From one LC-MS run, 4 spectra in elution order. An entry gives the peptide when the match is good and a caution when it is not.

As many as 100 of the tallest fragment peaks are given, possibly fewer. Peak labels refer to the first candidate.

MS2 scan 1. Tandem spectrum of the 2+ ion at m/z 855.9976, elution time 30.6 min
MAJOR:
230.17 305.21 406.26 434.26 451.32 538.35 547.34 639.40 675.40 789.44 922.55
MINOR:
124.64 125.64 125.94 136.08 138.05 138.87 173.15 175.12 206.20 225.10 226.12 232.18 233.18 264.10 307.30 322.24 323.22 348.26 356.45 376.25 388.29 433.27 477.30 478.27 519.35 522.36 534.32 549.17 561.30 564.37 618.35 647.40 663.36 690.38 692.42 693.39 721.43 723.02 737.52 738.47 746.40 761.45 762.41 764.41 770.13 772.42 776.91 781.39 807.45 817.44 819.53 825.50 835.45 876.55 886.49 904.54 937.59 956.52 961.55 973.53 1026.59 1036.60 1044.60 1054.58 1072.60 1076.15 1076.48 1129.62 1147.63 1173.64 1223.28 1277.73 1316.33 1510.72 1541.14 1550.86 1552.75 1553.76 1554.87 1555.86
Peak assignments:
226.12 → internal APG
305.21 → tag ion
406.26 → b1
451.32 → y1
477.30 → b2
534.32 → b3
538.35 → y2
663.36 → b4
746.40 → b5-18
764.41 → b5
807.45 → a6
817.44 → b6-18
835.45 → b6
876.55 → y6
1173.64 → b10
ID: [TMTpro]-TAGETAPGALSK[TMTpro] (good, 90%)
Calculated monoisotopic mass: 1709.9809 Da; Bond coverage: 8 of 11

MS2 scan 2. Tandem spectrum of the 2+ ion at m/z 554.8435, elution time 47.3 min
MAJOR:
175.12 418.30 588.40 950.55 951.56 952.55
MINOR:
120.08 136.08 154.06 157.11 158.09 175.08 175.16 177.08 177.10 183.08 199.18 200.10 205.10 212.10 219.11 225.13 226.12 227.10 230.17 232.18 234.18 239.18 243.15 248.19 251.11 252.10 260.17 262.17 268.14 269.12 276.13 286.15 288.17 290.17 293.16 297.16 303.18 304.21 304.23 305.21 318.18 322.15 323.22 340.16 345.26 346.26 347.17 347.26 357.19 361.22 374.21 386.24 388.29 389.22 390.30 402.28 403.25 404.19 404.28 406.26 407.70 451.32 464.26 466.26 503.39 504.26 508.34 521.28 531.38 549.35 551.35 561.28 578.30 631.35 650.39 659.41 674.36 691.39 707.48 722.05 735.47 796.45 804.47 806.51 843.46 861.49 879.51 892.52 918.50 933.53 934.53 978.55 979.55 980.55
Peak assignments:
120.08 → imm. F
157.11 → y1-18
158.09 → y1-17
175.12 → y1
276.13 → internal GFA
286.15 → y2-17
303.18 → y2
305.21 → tag ion
318.18 → internal IGF
347.17 → internal FAQ
357.19 → y3-17
374.21 → y3
389.22 → internal IGFA
390.30 → a1
404.19 → internal GFAQ
418.30 → b1
503.39 → a2
504.26 → y4-17
521.28 → y4
531.38 → b2
561.28 → y5-17
578.30 → y5
588.40 → b3
674.36 → y6-17
691.39 → y6
707.48 → a4
735.47 → b4
806.51 → b5
ID: [TMTpro]-LIGFAQR (good, 90%)
Calculated monoisotopic mass: 1107.6725 Da; Bond coverage: 6 of 6

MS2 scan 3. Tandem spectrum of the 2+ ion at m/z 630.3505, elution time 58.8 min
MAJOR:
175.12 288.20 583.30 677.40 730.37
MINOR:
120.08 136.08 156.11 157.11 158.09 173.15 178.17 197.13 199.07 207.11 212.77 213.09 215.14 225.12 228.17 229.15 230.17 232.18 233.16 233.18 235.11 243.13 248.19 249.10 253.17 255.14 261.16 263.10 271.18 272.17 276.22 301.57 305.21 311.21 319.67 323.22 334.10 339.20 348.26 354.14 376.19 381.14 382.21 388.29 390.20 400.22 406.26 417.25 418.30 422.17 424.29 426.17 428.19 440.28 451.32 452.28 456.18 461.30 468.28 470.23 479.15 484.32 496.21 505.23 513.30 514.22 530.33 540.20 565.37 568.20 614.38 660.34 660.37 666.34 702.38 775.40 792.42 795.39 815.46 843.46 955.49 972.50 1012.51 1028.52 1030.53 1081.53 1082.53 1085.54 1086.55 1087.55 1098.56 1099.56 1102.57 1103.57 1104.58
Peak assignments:
120.08 → imm. F
136.08 → imm. Y
157.11 → y1-18
158.09 → y1-17
175.12 → y1
215.14 → internal IE-28
225.12 → internal IE-18
233.16 → internal FI-28
235.11 → internal DF-28
243.13 → internal IE
261.16 → internal FI
263.10 → internal DF
271.18 → y2-17
288.20 → y2
305.21 → tag ion
339.20 → y5(2+)
376.19 → internal DFI
390.20 → internal FIE
400.22 → y3-17
417.25 → y3
440.28 → a1
468.28 → b1
505.23 → internal DFIE
513.30 → y4-17
530.33 → y4
583.30 → b2
660.37 → y5-17
677.40 → y5
702.38 → a3
730.37 → b3
775.40 → y6-17
792.42 → y6
815.46 → a4
843.46 → b4
972.50 → b5
ID: [TMTpro]-YDFIEIR (good, 90%)
Calculated monoisotopic mass: 1258.6882 Da; Bond coverage: 6 of 6

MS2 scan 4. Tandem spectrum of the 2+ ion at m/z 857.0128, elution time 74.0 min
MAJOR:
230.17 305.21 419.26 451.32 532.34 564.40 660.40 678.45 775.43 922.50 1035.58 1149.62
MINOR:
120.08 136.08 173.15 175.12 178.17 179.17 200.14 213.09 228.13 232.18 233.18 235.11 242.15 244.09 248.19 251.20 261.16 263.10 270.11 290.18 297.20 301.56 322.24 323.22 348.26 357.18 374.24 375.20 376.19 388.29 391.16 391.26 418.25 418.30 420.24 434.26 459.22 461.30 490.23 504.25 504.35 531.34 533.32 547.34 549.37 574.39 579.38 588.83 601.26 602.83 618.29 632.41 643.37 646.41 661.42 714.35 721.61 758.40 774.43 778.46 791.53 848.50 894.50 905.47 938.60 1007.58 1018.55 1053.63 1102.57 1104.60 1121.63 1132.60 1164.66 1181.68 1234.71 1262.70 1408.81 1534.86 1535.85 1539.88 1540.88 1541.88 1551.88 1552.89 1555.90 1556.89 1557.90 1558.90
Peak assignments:
120.08 → imm. F
200.14 → internal LN-28
228.13 → internal LN
235.11 → internal FD-28
242.15 → internal QL
261.16 → internal LF
263.10 → internal FD
305.21 → tag ion
376.19 → internal LFD
391.26 → a1
419.26 → b1
451.32 → y1
490.23 → internal FDLN
504.25 → internal QLFD
564.40 → y2
632.41 → a3
643.37 → b3-17
660.40 → b3
661.42 → y3-17
678.45 → y3
791.53 → y4
848.50 → precursor-17(2+)
894.50 → a5
905.47 → b5-17
922.50 → b5
1007.58 → a6
1018.55 → b6-17
1035.58 → b6
1053.63 → y6
1121.63 → a7
1132.60 → b7-17
1149.62 → b7
1234.71 → a8
1262.70 → b8
ID: [TMTpro]-NQLFDLNLK[TMTpro] (tentative, 60%)

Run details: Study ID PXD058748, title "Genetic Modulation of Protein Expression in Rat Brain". Organism: Rattus norvegicus. Recorded for this sample: material: whole brain. Cleaved with trypsin. Recorded with HCD fragmentation (instrument: Orbitrap Fusion).